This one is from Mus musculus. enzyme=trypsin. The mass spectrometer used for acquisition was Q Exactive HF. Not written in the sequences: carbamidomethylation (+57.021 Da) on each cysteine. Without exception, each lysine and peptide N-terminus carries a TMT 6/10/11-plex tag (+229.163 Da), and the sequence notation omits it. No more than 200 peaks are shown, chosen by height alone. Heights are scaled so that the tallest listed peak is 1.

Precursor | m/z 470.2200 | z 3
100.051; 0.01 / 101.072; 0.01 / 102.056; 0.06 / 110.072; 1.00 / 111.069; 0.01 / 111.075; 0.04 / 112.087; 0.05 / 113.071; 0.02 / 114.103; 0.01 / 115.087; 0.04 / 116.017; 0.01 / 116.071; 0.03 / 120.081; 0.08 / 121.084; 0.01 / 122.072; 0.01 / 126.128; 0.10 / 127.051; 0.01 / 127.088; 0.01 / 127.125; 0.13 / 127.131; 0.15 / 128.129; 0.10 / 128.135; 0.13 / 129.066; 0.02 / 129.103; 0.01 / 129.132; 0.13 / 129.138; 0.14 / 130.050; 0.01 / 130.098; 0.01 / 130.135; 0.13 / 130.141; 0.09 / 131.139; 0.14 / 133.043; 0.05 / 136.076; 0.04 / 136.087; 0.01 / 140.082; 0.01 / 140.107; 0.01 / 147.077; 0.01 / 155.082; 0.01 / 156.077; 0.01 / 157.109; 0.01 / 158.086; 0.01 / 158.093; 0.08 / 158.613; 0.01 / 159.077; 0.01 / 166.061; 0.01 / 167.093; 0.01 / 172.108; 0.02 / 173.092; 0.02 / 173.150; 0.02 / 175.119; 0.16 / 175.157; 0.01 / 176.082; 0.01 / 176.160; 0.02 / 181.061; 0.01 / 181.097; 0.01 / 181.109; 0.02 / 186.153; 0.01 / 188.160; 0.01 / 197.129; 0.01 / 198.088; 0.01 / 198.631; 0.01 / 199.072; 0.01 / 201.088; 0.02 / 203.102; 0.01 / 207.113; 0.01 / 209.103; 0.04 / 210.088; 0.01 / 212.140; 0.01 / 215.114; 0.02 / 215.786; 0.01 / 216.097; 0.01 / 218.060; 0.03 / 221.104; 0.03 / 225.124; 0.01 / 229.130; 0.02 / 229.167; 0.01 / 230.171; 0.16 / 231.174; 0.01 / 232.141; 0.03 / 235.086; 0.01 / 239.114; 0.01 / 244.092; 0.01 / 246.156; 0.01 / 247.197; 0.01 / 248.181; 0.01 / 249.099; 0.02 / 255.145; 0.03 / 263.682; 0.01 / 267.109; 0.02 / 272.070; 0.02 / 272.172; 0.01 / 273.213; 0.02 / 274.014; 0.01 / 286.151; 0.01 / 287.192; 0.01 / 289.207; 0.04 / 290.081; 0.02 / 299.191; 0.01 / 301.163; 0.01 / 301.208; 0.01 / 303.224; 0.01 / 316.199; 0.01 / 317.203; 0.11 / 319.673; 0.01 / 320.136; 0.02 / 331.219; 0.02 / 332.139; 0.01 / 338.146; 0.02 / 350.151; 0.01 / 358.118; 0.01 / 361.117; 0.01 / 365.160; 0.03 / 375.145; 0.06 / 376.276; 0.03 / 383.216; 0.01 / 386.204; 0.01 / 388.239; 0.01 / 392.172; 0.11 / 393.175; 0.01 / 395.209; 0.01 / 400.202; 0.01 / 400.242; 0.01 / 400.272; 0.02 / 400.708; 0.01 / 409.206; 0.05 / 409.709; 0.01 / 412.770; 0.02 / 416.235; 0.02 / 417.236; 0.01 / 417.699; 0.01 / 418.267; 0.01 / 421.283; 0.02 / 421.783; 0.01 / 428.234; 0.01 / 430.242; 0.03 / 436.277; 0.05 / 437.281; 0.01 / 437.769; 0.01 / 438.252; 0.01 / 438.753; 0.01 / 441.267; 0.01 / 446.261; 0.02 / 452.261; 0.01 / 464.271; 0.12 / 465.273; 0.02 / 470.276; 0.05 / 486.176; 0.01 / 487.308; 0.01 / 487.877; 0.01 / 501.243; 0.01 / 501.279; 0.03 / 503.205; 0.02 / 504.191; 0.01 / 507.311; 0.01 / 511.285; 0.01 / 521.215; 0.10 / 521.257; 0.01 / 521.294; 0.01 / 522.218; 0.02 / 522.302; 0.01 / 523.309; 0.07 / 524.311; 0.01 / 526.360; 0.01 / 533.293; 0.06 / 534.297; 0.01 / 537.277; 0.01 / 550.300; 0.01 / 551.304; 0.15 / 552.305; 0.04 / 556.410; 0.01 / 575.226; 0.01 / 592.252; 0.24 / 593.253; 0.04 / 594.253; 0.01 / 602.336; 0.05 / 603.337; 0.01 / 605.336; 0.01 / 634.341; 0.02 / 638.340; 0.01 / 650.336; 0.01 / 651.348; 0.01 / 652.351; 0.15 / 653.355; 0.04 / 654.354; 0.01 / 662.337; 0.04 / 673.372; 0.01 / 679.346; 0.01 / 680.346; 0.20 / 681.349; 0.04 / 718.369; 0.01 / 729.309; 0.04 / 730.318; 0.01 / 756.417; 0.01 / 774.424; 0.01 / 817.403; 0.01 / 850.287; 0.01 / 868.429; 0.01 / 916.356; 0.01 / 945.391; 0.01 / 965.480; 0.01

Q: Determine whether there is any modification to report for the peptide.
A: None to report.

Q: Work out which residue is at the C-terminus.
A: R = arginine.

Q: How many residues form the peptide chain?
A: Length: 10 residues.

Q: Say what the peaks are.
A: {"175.119": "y1", "232.141": "y2", "392.172": "y3", "521.215": "y4", "592.252": "y5", "729.309": "y6", "365.160": "y6²⁺", "945.391": "y8", "317.203": "b1", "464.271": "b2", "551.304": "b3", "680.346": "b4", "817.403": "b5", "409.206": "b5²⁺", "157.109": "y1-H2O", "158.093": "y1-NH3", "215.114": "y2-NH3", "375.145": "y3-NH3", "503.205": "y4-H2O", "504.191": "y4-NH3", "575.226": "y5-NH3", "446.261": "b2-H2O", "533.293": "b3-H2O", "662.337": "b4-H2O", "400.202": "b5-H2O²⁺", "289.207": "a1", "436.277": "a2", "523.309": "a3", "652.351": "a4", "173.092": "int AE-CO", "181.109": "int HA-CO", "201.088": "int AE", "209.103": "int HA", "218.060": "int CG", "239.114": "int EH-CO", "249.099": "int EH-H2O", "267.109": "int EH", "272.070": "int EC-H2O", "290.081": "int EC", "320.136": "int EHA-H2O", "338.146": "int EHA", "361.117": "int AEC", "102.056": "immonium E", "110.072": "immonium H", "112.087": "immonium R-NH3", "120.081": "immonium F", "133.043": "immonium C(cam)", "230.171": "whole tag", "126.128": "tag reporter", "127.125": "tag reporter", "127.131": "tag reporter", "128.129": "tag reporter", "128.135": "tag reporter", "129.132": "tag reporter", "129.138": "tag reporter", "130.135": "tag reporter", "130.141": "tag reporter", "131.139": "tag reporter", "111.075": "immonium H M+1", "121.084": "immonium F M+1", "231.174": "whole tag M+1", "393.175": "y3 M+1", "400.708": "b5-H2O²⁺ M+1", "409.709": "b5²⁺ M+1", "437.281": "a2 M+1", "465.273": "b2 M+1", "522.218": "y4 M+1", "524.311": "a3 M+1", "534.297": "b3-H2O M+1", "552.305": "b3 M+1", "593.253": "y5 M+1", "594.253": "y5 M+2", "653.355": "a4 M+1", "654.354": "a4 M+2", "681.349": "b4 M+1", "730.318": "y6 M+1"}

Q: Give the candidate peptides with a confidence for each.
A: {"SFSEHAECGR": "strong"}